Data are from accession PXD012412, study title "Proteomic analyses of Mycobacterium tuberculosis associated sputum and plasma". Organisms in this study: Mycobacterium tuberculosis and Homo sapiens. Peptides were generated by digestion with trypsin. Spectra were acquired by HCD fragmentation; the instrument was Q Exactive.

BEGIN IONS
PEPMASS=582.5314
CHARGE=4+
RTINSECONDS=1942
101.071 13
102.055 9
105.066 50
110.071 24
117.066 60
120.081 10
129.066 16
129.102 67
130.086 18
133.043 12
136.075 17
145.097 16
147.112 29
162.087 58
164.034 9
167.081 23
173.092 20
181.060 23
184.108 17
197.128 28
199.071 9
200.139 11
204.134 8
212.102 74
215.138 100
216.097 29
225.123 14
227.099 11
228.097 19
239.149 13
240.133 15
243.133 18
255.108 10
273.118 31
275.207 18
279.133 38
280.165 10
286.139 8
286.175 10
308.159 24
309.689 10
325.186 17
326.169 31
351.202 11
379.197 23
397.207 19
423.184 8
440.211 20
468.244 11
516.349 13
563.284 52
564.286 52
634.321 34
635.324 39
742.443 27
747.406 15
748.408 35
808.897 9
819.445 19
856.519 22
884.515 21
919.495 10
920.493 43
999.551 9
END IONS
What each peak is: 101.071 -> Imm-Q, 102.055 -> Imm-E, 110.071 -> Imm-H, 117.066 -> a1+, 120.081 -> Imm-F, 129.102 -> y1-H2O+, 130.086 -> y1-NH3+, 133.043 -> Imm-C(cam), 147.112 -> y1+, 255.108 -> b2-H2O+, 273.118 -> b2+, 275.207 -> y2+, 516.349 -> y4+, 742.443 -> y6+, 999.551 -> y8+
Ranked matches:
* [Carbamidomethyl]-SQPNLDTC[Carbamidomethyl]AFHEQPELQKK | very low
* SQPNLDTC[Carbamidomethyl]AFH[Carbamidomethyl]EQPELQKK | very low
The doubt is over which residue is modified.
Observed mass: 2326.096 Da